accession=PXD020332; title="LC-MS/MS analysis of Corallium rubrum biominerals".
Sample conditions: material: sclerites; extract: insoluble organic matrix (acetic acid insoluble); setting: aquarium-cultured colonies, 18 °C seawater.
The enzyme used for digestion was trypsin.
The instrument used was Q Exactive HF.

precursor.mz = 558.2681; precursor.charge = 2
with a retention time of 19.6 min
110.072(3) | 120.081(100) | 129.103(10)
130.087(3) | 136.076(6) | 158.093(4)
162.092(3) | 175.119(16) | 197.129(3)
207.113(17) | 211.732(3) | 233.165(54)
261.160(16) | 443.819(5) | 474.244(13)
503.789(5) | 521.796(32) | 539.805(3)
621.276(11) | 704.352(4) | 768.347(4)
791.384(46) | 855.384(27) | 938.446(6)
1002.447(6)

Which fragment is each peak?
imm. F = 120.08, y1-NH3 = 158.09, y1 = 175.12, a2 = 233.17, b2 = 261.16, y4 = 474.24, y5 = 621.28, y6-CH4SO = 704.35, y6 = 768.35, y7-CH4SO = 791.38, y7 = 855.38, y8-CH4SO = 938.45, y8 = 1002.45

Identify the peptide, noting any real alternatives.
IFSFM[Oxidation]NQGR
Confidence: confident, 99%

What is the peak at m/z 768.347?
The identity of the m/z 768.347 peak is y6: the last 6 residues (FMNQGR), charge 1+.

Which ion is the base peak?
m/z 120.081 represents imm. F, namely the immonium ion of phenylalanine.

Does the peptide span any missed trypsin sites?
It has none.

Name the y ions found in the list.
y1, y4, y5, y6, y7 and y8.